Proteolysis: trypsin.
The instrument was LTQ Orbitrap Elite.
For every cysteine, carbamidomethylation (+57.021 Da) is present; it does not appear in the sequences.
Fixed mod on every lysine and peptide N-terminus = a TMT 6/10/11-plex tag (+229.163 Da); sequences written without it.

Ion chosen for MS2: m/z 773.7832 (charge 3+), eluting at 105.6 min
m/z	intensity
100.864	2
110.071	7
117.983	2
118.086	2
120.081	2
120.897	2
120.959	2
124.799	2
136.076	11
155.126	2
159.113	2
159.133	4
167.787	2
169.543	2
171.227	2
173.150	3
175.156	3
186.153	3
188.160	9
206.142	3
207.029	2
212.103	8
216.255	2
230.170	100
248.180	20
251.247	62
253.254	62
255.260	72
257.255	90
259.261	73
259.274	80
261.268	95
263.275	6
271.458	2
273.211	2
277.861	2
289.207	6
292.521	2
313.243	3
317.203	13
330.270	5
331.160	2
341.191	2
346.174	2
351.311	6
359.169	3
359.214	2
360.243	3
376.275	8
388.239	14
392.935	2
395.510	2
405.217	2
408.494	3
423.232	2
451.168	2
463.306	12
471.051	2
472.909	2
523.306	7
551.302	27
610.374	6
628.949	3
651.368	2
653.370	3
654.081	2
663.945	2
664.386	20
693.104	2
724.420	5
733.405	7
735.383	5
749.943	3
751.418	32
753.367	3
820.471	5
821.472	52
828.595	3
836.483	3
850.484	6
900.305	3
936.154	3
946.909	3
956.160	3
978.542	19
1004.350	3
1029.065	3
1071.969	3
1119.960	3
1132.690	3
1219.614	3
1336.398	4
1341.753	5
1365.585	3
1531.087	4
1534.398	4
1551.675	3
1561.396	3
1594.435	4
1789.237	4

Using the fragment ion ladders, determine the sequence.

Precursor: m/z 773.7832; charge: 3+; neutral mass: 2318.328 Da.

y ladder from the C-terminus, baseline water + proton = 19.018:
y1 376.275: +357.257 = K(+229.16)
y2 463.306: +87.031 = S
y3 610.374: +147.068 = F
y4 724.420: +114.046 = N
y5 821.472: +97.052 = P
Step from the last y ion to MH+: 1497.86 = a gap that this step does not resolve

Stepping through the b ions from the N-terminus, beginning from a proton (1.007):
b1 317.203: +316.196 = S with the terminal +229.16
b2 388.239: +71.036 = A
b3 551.302: +163.063 = Y
b4 664.386: +113.084 = L/I
b5 751.418: +87.032 = S
b6 850.484: +99.066 = V
b7 978.542: +128.058 = Q

b 978.542 plus y 821.472 differs from the neutral mass plus two protons by 520.33 = a gap (could be K(+229.16) + Y, in either order)

That gives SAYLSVQ[520.33 Da]PNFSK; these steps do not settle the rest. L stands for leucine or isoleucine, which have the same mass.

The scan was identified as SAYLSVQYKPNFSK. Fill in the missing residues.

The gap of 520.33 is YK[TMT6plex], calculated 520.321.
Its calculated mass is 2318.324 Da, and the precursor gives 2318.328.

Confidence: 99%
Assignments: {"376.275": "y1 +K", "463.306": "y2 +S", "610.374": "y3 +F", "724.420": "y4 +N", "821.472": "y5 +P", "317.203": "b1 +S", "388.239": "b2 +A", "551.302": "b3 +Y", "664.386": "b4 +L", "751.418": "b5 +S", "850.484": "b6 +V", "978.542": "b7 +Q", "749.943": "b9(2+) +YK", "733.405": "b5-H2O", "289.207": "a1", "360.243": "a2", "523.306": "a3", "359.169": "internal-PNF", "120.081": "imm(F)", "136.076": "imm(Y)", "230.170": "cleaved tag"}